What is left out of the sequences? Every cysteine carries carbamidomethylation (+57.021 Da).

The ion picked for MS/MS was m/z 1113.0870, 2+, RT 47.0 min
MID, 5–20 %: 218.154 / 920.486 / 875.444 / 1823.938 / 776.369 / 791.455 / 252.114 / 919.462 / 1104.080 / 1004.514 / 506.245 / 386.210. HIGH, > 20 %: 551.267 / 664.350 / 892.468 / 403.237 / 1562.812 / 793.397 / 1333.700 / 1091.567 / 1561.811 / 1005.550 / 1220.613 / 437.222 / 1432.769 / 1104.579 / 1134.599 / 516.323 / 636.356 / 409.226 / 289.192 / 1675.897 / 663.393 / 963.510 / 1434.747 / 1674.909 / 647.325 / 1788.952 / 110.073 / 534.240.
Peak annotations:
* 110.073 = immonium H
* 218.154 = y2
* 252.114 = int(HN)
* 289.192 = y3
* 386.210 = y4-NH3
* 403.237 = y4
* 409.226 = a4
* 437.222 = b4
* 516.323 = y5
* 534.240 = b5-NH3
* 551.267 = b5
* 636.356 = a6
* 647.325 = b6-NH3
* 663.393 = y6
* 664.350 = b6
* 791.455 = y7
* 1091.567 = y10
* 1220.613 = y11
* 1333.700 = y12
* 1432.769 = y13
* 1561.811 = b14
* 1562.812 = b14 13C
Peptide: LGEHNIKVLEGNEQFINAAK via the M+1 peak (prob. 0.85) or LGEHN(deam)IKVLEGNEQFINAAK (prob. 0.05)
Formula: C98H158N28O31; Theoretical neutral mass: 2223.1648 Da; Share of listed intensity explained: 63%; Backbone bonds with an ion: 13 of 19; From protein: Trypsin-3 (PRSS3, P35030); Measured neutral mass: 2224.159 Da (M+1 peak); Order not shown by the fragments: L1-H4, G11-E13, A19-K20

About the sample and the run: Sample species: Homo sapiens. Proteins were cut into peptides with trypsin. Precursor fragmentation: HCD.